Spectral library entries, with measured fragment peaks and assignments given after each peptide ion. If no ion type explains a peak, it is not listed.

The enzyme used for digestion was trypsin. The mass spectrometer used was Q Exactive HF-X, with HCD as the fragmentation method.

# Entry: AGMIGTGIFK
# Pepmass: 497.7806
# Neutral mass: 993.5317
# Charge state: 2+
mass/charge, RA, Annotation
101.0731, 7, a2
104.0547, 92, imm. M
120.0827, 49, imm. F
129.0680, 7, b2
129.1042, 12, y1-H2O
130.0882, 6, y1-NH3
147.1149, 11, y1
260.1100, 36, b3
276.1747, 4, y2-H2O
294.1854, 31, y2
329.1874, 8, internal IGTG
368.2305, 5, y7²⁺
407.2728, 4, y3
464.2953, 7, y4
604.3540, 6, y6-H2O
622.3648, 100, y6
717.4426, 5, y7-H2O
735.4505, 55, y7
866.4891, 6, y8
923.5162, 9, y9
//
How sure: 99%